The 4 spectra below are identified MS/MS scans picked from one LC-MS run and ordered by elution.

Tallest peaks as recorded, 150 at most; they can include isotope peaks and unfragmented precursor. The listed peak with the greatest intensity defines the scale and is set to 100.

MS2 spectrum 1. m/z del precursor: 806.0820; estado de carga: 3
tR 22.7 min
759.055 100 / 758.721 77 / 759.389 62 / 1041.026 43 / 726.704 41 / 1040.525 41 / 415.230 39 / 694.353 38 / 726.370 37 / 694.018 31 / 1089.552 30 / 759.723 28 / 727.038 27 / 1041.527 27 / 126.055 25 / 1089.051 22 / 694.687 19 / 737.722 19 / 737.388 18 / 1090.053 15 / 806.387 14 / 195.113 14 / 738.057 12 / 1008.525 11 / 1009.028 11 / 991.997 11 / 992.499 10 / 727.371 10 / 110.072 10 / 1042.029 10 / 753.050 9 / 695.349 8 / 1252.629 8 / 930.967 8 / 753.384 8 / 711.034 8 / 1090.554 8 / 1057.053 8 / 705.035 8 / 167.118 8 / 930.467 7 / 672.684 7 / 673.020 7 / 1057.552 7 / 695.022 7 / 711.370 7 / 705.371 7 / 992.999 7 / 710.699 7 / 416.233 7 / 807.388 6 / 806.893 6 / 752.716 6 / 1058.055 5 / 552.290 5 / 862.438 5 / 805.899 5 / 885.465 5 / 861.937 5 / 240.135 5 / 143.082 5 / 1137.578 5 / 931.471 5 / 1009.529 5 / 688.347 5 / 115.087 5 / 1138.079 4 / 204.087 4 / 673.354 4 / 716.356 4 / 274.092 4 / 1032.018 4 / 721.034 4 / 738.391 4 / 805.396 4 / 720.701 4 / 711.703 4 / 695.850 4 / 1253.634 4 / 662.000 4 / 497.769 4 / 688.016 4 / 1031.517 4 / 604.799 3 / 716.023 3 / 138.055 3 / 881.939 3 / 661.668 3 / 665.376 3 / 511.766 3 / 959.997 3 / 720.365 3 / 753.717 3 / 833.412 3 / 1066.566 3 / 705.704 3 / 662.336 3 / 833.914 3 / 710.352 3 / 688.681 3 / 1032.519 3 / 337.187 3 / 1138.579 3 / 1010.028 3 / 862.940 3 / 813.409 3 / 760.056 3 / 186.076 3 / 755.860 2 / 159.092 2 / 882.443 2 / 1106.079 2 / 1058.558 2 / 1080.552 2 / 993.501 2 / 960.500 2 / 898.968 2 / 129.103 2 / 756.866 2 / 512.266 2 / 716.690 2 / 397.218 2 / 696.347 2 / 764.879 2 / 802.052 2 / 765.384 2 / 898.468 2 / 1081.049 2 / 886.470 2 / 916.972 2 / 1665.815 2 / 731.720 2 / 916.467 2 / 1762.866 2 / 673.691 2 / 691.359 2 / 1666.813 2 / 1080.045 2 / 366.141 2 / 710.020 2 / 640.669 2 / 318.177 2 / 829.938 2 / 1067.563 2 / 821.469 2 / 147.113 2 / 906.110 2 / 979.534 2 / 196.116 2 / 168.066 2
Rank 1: AAPPPPVLM[+15.9949]HHGESSQVLHPGNK
Certainty: 99%
Competing matches: nothing close
PTMs: oxidation on M9
Fragment matches:
imm. H 110.072
a2 115.087
y1-18 129.103
b2 143.082
y1 147.113
b3 240.135
y3 318.177
b4 337.187
y4-18 397.218
y4 415.230
y4 M+1 416.233
y5 552.290
y6 665.376
internal PPVLM[+15.9949]H 691.359
b14-18^2+ 710.352
y20^3+ 726.370
y20^3+ M+1 726.704
y20^3+ M+2 727.038
y20^3+ M+3 727.371
y21^3+ 758.721
y21^3+ M+1 759.055
y21^3+ M+2 759.389
y21^3+ M+3 759.723
y18-64^2+ 959.997
y18-64^2+ M+1 960.500
y9 979.534
y18^2+ 991.997
y18^2+ M+1 992.499
y18^2+ M+2 992.999
y18^2+ M+3 993.501
y19-64^2+ 1008.525
y19-64^2+ M+1 1009.028
y19-64^2+ M+2 1009.529
y19-64^2+ M+3 1010.028
y19-18^2+ 1031.517
y19-18^2+ M+1 1032.018
y19-18^2+ M+2 1032.519
y19^2+ 1040.525
y19^2+ M+1 1041.026
y19^2+ M+2 1041.527
y19^2+ M+3 1042.029
y20-64^2+ 1057.053
y20-64^2+ M+1 1057.552
y20-64^2+ M+2 1058.055
y20-64^2+ M+3 1058.558
y10 1066.566
y10 M+1 1067.563
y20-18^2+ 1080.045
y20-18^2+ M+1 1080.552
y20-18^2+ M+2 1081.049
y20^2+ 1089.051
y20^2+ M+1 1089.552
y20^2+ M+2 1090.053
y20^2+ M+3 1090.554
y21^2+ 1137.578
y21^2+ M+1 1138.079
y21^2+ M+2 1138.579
y12 1252.629
y12 M+1 1253.634

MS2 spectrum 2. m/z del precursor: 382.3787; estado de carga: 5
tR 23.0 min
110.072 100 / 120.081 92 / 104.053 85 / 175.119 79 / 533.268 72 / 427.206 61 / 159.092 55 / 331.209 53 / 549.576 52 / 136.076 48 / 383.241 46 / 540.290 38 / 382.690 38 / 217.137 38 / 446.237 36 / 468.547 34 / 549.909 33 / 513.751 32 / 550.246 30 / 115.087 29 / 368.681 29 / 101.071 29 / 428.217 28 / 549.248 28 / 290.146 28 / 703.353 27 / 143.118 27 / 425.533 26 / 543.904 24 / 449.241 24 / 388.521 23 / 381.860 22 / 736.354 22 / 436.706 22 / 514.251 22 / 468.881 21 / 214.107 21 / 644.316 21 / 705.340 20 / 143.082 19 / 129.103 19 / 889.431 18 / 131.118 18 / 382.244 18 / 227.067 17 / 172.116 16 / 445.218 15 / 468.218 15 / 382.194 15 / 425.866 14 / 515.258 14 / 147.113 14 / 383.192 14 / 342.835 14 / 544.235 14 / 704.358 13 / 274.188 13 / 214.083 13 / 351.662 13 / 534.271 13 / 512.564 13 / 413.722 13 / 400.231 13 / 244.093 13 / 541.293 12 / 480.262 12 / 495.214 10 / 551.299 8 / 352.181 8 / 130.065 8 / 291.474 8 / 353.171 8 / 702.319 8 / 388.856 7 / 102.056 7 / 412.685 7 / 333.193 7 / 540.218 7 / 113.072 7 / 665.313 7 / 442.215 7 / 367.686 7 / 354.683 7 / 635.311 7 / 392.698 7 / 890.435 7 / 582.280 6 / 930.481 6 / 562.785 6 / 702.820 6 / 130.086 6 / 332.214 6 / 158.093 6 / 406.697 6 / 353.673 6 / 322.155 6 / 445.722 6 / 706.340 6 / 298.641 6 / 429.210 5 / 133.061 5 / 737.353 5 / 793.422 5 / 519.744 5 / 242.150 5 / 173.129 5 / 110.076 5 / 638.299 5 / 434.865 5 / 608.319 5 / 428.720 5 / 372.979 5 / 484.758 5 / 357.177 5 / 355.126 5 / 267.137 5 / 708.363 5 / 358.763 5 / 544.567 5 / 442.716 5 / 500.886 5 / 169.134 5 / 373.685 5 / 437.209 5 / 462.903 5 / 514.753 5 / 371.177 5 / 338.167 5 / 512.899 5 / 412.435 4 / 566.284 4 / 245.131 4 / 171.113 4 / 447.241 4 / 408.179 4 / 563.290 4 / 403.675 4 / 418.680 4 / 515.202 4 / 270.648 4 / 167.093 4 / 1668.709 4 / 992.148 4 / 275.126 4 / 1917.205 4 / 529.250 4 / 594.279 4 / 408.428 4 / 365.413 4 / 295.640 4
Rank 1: MLQDQEHHWYLHDR
Certainty: 99%
Competing matches: nothing close
PTMs: none
Fragment matches:
imm. Q 101.071
imm. E 102.056
imm. M 104.053
imm. H 110.072
imm. Y 136.076
y1-17 158.093
imm. W 159.092
y1 175.119
y3^2+ 214.107
a2 217.137
internal LQ 242.150
internal QD 244.093
b2 245.131
y4^2+ 270.648
internal HH 275.126
y2 290.146
y7^3+ 342.835
y5^2+ 352.181
internal LQD 357.177
y8^3+ 388.521
y8^3+ M+1 388.856
y3 427.206
y6-17^2+ 436.706
y6-17^2+ M+1 437.209
y6^2+ 445.218
y6^2+ M+1 445.722
y11^3+ 512.564
y11^3+ M+1 512.899
y7^2+ 513.751
y7^2+ M+1 514.251
y7^2+ M+2 514.753
y4 540.290
y4 M+1 541.293
y8^2+ 582.280
y10-17^2+ 702.319
y10-17^2+ M+1 702.820
y5 703.353
y5 M+1 704.358
y6 889.431
y6 M+1 890.435

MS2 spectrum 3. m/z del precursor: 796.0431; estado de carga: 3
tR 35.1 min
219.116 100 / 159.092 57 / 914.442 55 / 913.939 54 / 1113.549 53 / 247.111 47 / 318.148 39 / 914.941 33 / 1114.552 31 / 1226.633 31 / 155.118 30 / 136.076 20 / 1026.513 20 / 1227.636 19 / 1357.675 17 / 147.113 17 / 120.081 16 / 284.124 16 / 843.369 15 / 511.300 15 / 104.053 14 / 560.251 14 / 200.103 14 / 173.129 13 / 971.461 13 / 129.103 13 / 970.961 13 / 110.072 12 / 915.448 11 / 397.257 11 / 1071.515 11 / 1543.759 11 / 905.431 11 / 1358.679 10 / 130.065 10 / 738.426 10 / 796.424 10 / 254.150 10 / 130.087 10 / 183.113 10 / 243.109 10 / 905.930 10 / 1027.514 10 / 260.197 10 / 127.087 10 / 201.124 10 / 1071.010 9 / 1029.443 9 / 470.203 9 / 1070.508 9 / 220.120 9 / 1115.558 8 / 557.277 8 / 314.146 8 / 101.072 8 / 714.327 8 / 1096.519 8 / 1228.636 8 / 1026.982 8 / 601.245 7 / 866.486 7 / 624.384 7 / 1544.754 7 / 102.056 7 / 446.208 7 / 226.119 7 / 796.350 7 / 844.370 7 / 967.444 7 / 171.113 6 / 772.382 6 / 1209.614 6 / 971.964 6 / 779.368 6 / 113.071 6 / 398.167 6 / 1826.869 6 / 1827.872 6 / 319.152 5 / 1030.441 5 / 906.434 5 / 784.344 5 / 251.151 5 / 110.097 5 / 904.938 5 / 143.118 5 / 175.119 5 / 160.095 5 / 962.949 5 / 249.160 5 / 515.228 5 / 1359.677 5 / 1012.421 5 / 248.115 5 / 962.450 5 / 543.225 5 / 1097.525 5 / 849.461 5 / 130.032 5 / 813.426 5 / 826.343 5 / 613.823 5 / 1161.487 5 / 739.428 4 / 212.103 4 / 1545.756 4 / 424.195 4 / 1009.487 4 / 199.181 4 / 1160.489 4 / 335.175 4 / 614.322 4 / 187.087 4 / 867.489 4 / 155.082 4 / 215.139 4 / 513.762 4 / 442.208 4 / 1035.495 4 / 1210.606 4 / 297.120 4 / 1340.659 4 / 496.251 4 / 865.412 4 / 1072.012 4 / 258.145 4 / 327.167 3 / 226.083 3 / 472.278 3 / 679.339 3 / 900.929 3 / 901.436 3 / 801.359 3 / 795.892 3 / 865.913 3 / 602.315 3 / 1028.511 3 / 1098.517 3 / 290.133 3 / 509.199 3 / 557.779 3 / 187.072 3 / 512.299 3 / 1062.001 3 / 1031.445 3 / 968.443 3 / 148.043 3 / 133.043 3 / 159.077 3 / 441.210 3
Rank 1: M[+15.9949]VAQNPGEWMLSC[+57.0215]QNLNHLK
Certainty: 99%
Competing matches: nothing close
PTMs: oxidation on M1 and carbamidomethylation on C13
Fragment matches:
imm. Q 101.072
imm. E 102.056
imm. M 104.053
imm. H 110.072
internal PG-28 127.087
y1-18 129.103
y1-17 130.087
imm. C(cam) 133.043
internal VA-28 143.118
y1 147.113
internal PG 155.082
internal GE-28 159.077
imm. W 159.092
imm. W M+1 160.095
internal VA 171.113
internal LS-28 173.129
b2-64 183.113
internal GE 187.072
internal AQ 200.103
internal LS 201.124
internal NP 212.103
a2 219.116
a2 M+1 220.120
internal QN 243.109
b2 247.111
b2 M+1 248.115
internal HL 251.151
b3-64 254.150
y2 260.197
internal PGE 284.124
internal AQN 314.146
b3 318.148
b3 M+1 319.152
y3 397.257
internal NPGE 398.167
b4 446.208
internal PGEW 470.203
b5-64 496.251
y4 511.300
y4 M+1 512.299
y8^2+ 513.762
b5-17 543.225
y9^2+ 557.277
y9^2+ M+1 557.779
b5 560.251
internal PGEWM 601.245
y10^2+ 613.823
y10^2+ M+1 614.322
y5 624.384
y11^2+ 679.339
b7 714.327
y6 738.426
y6 M+1 739.428
y12^2+ 772.382
b8-64 779.368
b8-17 826.343
b8 843.369
b8 M+1 844.370
y7-17 849.461
y14^2+ 865.412
y14^2+ M+1 865.913
y7 866.486
y7 M+1 867.489
y15-18^2+ 904.938
y15-17^2+ 905.431
y15-17^2+ M+1 905.930
y15-17^2+ M+2 906.434
y15^2+ 913.939
y15^2+ M+1 914.442
y15^2+ M+2 914.941
y15^2+ M+3 915.448
y16-17^2+ 962.450
y16-17^2+ M+1 962.949
y16^2+ 970.961
y16^2+ M+1 971.461
y16^2+ M+2 971.964
y8-17 1009.487
b9-17 1012.421
y8 1026.513
y8 M+1 1027.514
y8 M+2 1028.511
b9 1029.443
b9 M+1 1030.441
b9 M+2 1031.445
y18-17^2+ 1062.001
y18^2+ 1070.508
y18^2+ M+1 1071.010
y18^2+ M+2 1071.515
y18^2+ M+3 1072.012
y9-17 1096.519
y9-17 M+1 1097.525
y9 1113.549
y9 M+1 1114.552
y9 M+2 1115.558
b10 1160.489
b10 M+1 1161.487
y10-17 1209.614
y10 1226.633
y10 M+1 1227.636
y10 M+2 1228.636
y11-17 1340.659
y11 1357.675
y11 M+1 1358.679
y11 M+2 1359.677
y12 1543.759
y12 M+1 1544.754
y12 M+2 1545.756
y15 1826.869
y15 M+1 1827.872

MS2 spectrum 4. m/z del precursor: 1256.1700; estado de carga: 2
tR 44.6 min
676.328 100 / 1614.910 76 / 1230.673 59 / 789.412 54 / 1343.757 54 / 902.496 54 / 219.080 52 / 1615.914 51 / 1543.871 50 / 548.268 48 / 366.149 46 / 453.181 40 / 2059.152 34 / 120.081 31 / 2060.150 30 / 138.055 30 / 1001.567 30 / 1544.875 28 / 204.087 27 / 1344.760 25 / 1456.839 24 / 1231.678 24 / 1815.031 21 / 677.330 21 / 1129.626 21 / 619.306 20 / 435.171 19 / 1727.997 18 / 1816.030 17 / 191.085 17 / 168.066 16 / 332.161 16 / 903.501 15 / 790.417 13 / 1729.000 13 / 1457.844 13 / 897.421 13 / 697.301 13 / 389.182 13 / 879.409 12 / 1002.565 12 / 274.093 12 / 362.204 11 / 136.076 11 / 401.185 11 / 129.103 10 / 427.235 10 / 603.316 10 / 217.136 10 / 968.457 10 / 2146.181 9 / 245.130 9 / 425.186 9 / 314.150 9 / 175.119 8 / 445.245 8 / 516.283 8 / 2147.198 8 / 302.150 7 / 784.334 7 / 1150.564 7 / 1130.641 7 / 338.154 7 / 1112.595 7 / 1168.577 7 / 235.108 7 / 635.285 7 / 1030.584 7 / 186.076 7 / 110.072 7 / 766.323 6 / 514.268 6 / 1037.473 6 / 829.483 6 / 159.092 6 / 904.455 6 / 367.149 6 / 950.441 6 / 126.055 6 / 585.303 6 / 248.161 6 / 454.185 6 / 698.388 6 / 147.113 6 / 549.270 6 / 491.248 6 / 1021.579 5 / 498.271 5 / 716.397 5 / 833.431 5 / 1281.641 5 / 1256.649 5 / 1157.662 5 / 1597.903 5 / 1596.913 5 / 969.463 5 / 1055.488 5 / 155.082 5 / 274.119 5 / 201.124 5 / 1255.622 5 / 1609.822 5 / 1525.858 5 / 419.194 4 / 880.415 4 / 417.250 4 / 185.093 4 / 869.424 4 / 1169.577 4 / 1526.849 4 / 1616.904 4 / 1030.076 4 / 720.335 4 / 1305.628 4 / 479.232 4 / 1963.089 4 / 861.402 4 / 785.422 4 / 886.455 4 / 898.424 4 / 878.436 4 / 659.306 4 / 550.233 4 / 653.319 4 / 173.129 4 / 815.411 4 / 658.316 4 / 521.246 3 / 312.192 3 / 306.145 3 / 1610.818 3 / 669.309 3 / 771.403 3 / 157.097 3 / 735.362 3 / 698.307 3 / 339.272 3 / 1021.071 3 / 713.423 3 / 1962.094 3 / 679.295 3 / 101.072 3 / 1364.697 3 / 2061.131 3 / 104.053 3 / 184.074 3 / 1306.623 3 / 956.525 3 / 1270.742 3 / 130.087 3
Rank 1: M[+15.9949]AFSPFSIASLLTQVLLGAGENTK
Certainty: 99%
Competing matches: nothing close
PTMs: oxidation on M1
Fragment matches:
imm. Q 101.072
imm. M 104.053
imm. F 120.081
y1-18 129.103
y1-17 130.087
y1 147.113
b2-64 155.082
internal SP-28 157.097
internal SI-28 173.129
internal SP 185.093
a2 191.085
internal SI 201.124
internal PF-28 217.136
b2 219.080
internal FS 235.108
internal PF 245.130
y2 248.161
b3-64 302.150
internal AFS 306.145
internal FSP-18 314.150
internal FSP 332.161
a3 338.154
y3 362.204
b3 366.149
b3 M+1 367.149
b4-64 389.182
internal SPFS 419.194
a4 425.186
b4-18 435.171
internal PFSI 445.245
b4 453.181
b4 M+1 454.185
internal FSPF 479.232
y4 491.248
internal PFSIA 516.283
y5 548.268
y5 M+1 549.270
b5 550.233
internal PFSIAS 603.316
y6 619.306
y7-18 658.316
y7-17 659.306
a6 669.309
y7 676.328
y7 M+1 677.330
b6-18 679.295
b6 697.301
b6 M+1 698.307
b7-64 720.335
b7-18 766.323
y8-18 771.403
b7 784.334
y8 789.412
y8 M+1 790.417
a8 869.424
b8-18 879.409
b8-18 M+1 880.415
b8 897.421
b8 M+1 898.424
y9 902.496
y9 M+1 903.501
b9-64 904.455
b9-18 950.441
b9 968.457
b9 M+1 969.463
y10 1001.567
y10 M+1 1002.565
y20-18^2+ 1021.071
y20-18^2+ M+1 1021.579
y20^2+ 1030.076
y20^2+ M+1 1030.584
b10-18 1037.473
b10 1055.488
y11-17 1112.595
y11 1129.626
b11-18 1150.564
b11 1168.577
b11 M+1 1169.577
y12 1230.673
y12 M+1 1231.678
y13 1343.757
y13 M+1 1344.760
b13-18 1364.697
y14 1456.839
y14 M+1 1457.844
y15-18 1525.858
y15-18 M+1 1526.849
y15 1543.871
y15 M+1 1544.875
b15 1609.822
b15 M+1 1610.818
y16 1614.910
y16 M+1 1615.914
y16 M+2 1616.904
y17 1727.997
y17 M+1 1729.000
y18 1815.031
y18 M+1 1816.030
y19 1962.094
y19 M+1 1963.089
y20 2059.152
y20 M+1 2060.150
y21 2146.181
y21 M+1 2147.198

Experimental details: Organism of origin: Homo sapiens. Recorded for this sample: material: blood plasma. Peptide fragmentation: HCD.